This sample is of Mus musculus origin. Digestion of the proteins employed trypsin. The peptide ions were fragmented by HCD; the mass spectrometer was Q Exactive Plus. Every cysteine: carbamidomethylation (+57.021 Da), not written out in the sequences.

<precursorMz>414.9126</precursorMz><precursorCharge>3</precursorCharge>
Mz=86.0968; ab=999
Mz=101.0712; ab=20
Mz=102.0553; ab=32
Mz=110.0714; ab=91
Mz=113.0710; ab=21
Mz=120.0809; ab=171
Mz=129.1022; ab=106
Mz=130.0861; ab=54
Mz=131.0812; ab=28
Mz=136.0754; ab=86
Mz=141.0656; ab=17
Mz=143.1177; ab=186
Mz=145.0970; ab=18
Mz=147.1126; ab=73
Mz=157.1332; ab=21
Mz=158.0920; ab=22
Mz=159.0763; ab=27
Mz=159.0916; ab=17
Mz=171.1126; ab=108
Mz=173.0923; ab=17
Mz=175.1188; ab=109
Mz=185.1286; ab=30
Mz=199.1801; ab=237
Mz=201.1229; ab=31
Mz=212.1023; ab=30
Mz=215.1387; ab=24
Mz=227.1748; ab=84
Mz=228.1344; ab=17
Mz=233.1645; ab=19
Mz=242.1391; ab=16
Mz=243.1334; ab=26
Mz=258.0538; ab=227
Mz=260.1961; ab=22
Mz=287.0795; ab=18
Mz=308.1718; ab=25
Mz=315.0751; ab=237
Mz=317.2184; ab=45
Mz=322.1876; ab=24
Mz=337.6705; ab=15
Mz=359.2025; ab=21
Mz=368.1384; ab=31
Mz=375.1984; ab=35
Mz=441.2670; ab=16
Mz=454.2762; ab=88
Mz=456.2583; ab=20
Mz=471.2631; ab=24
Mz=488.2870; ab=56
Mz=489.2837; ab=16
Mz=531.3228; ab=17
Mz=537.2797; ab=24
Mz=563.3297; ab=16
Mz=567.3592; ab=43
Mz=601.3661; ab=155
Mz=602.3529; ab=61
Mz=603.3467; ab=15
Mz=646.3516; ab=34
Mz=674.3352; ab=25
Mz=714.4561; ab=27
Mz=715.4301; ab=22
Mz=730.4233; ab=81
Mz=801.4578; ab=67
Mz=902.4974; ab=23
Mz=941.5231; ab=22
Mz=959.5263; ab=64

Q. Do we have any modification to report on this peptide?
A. No, nothing to report.

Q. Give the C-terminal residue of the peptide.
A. K, lysine.

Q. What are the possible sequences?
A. LGLGTAYIHGIK
Confidence: 0.99
Alternative assignments: none in contention

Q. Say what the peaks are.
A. {"86.0968": "immonium L/I", "143.1177": "a(2)+", "171.1126": "b(2)+", "129.1022": "y(1)-H2O+", "110.0714": "immonium H", "454.2762": "y(4)+", "136.0754": "immonium Y", "730.4233": "y(6)+", "147.1126": "y(1)+", "801.4578": "y(7)+", "959.5263": "y(9)+", "130.0861": "y(1)-NH3+", "317.2184": "y(3)+", "567.3592": "y(5)+", "131.0812": "int. GT-CO", "159.0763": "int. GT", "308.1718": "int. IHG", "471.2631": "y(9)-H2O++", "941.5231": "y(9)-H2O+", "260.1961": "y(2)+", "145.0970": "int. TA-CO", "141.0656": "int. GT-H2O", "228.1344": "int. GLG", "173.0923": "int. TA"}

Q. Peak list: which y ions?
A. y1, y2, y3, y4, y5, y6, y7 and y9.

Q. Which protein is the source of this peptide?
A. Dolichol-phosphate mannosyltransferase subunit 1 (Dpm1, O70152), residues 96 to 107.

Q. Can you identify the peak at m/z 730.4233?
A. mz=730.4233; ion=y(6)+; description=the last 6 residues (YIHGIK), charge 1+